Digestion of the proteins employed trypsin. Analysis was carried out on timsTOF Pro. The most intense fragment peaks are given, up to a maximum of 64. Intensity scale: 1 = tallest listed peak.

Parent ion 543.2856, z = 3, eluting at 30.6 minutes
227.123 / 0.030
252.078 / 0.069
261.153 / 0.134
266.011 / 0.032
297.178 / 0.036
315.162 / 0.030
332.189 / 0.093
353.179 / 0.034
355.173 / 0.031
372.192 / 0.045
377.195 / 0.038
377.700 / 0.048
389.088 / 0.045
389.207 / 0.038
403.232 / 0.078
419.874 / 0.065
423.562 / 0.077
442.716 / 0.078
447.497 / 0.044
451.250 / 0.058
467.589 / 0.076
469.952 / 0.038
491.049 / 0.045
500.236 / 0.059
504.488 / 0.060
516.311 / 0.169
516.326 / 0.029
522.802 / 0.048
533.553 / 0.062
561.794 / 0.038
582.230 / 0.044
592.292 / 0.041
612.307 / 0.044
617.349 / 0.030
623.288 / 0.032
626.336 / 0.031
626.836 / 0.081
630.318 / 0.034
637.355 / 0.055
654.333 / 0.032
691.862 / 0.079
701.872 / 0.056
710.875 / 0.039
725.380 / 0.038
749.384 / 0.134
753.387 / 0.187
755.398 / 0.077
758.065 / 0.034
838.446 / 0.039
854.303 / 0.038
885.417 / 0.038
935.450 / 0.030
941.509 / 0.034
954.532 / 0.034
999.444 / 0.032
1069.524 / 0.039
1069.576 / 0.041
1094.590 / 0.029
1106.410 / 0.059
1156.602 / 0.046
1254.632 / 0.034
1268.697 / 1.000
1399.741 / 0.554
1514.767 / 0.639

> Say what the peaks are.
- 261.153: y2 +NK
- 332.189: y3 +A
- 403.232: y4 +A
- 516.311: y5 +L
- 1268.697: y11
- 1399.741: y12 +M
- 1514.767: y13 +D
- 999.444: b8
- 500.236: b8++
- 315.162: y3-NH3
- 626.336: y11-NH3++
- 691.862: y12-NH3++
- 749.384: y13-NH3++
- 753.387: int PEREQL

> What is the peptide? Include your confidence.
IDMPEREQLLAANK
Estimated probability: 0.99